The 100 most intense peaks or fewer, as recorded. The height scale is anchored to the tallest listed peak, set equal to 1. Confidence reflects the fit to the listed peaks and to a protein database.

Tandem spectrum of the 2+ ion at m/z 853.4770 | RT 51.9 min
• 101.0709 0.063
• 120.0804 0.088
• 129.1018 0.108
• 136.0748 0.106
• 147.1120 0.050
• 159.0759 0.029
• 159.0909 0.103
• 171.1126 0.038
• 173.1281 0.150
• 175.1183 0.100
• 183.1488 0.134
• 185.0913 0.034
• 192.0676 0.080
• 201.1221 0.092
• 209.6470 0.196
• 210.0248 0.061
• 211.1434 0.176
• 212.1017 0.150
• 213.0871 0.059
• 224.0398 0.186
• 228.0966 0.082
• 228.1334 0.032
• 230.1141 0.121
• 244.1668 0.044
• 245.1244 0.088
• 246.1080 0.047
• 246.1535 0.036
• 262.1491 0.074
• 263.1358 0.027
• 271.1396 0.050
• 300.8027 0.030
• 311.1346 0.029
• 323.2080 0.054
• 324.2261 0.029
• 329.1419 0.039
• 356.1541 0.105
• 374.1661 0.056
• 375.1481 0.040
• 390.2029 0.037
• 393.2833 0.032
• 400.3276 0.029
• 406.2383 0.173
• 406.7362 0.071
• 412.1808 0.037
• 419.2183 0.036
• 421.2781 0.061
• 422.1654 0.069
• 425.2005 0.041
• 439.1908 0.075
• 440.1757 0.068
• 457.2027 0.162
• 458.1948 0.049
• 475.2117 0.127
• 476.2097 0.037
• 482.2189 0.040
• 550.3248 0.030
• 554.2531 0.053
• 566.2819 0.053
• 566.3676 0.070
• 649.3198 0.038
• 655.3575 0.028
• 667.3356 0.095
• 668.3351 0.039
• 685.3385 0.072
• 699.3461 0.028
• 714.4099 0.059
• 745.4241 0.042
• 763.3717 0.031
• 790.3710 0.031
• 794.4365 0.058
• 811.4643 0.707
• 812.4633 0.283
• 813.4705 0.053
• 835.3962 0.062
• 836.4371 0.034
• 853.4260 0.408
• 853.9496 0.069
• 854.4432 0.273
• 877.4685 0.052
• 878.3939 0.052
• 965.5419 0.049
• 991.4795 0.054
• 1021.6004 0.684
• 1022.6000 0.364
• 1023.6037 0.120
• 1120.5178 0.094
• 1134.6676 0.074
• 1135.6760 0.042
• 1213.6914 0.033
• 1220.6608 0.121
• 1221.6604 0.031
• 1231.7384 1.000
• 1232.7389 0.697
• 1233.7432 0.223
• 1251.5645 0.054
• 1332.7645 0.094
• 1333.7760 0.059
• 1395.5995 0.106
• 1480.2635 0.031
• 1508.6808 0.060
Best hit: SGTQTPLPIPPLLESR, probability 0.99
Molecular formula: C76H128N20O24
Share of listed intensity explained: 59%
Bonds covered: 9 of 15
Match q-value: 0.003
Termini: one end was not made by the enzyme
Stretches of unproven order: S1-T3, P8-I9, P11-E14
Marked peaks:
y_11 1231.7384
y_7 811.4643
y_11+i 1232.7389
y_9 1021.6004
y_9+i 1022.6000
y_7+i 812.4633
y_11+2i 1233.7432
internal PL 211.1434
b_5-H2O 457.2027
internal TQ-H2O 212.1017
internal PL-CO 183.1488
b_5 475.2117
internal TQ 230.1141
y_9+2i 1023.6037
b_4-H2O 356.1541
y_1 175.1183
b_7-H2O 667.3356
y_12 1332.7645
y_2-NH3 245.1244
b_3-H2O 228.0966
y_2 262.1491
y_10 1134.6676
b_7 685.3385
imm(Q) 101.0709
internal PLPI 421.2781
y_12+i 1333.7760
y_6 714.4099
y_7-NH3 794.4365
b_4 374.1661
y_7+2i 813.4705
b_6-H2O 554.2531
b_9-H2O 877.4685
b_3 246.1080
y_10+i 1135.6760
b_7-H2O+i 668.3351
internal GT 159.0759
internal LPI 324.2261

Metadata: The sample was digested using trypsin. Instrument: Q Exactive HF.